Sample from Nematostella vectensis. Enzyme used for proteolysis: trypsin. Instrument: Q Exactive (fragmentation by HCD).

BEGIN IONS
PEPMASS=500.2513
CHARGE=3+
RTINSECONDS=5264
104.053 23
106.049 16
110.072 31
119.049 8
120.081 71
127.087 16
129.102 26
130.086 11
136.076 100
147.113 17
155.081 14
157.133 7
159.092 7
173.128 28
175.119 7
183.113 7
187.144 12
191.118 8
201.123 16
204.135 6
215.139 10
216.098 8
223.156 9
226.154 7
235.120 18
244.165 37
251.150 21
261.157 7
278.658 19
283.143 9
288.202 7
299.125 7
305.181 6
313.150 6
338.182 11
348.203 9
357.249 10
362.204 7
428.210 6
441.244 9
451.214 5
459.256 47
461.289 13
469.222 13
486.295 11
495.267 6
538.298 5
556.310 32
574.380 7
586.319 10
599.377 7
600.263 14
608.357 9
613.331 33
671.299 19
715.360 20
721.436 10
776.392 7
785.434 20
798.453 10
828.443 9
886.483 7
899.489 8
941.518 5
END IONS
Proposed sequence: HLSMMALENDLPK
Probability correct: 0.99
Lower-ranked matches: none found
PTMs: none
Precursor error: +0.1 ppm
Bonds covered: 10 of 12
Protein match: Choline/carnitine acyltransferase domain-containing protein (NEMVEDRAFT_v1g203043, A7RW64)
Protein positions: 19-31
Protein's organism: Nematostella vectensis
Neutral mass: 1497.732 Da
Residues the ladder does not order: H1-L2, N9-D10
Labelled peaks:
104.053	imm(M)
110.072	imm(H)
129.102	y1-18
130.086	y1-17
147.113	y1
223.156	a2
226.154	y2-18
244.165	y2
251.150	b2
338.182	b3
357.249	y3
428.210	internal ALEN
441.244	y8-18^2+
451.214	b4-18
469.222	b4
586.319	y5
600.263	b5
671.299	b6
715.360	y6
828.443	y7
899.489	y8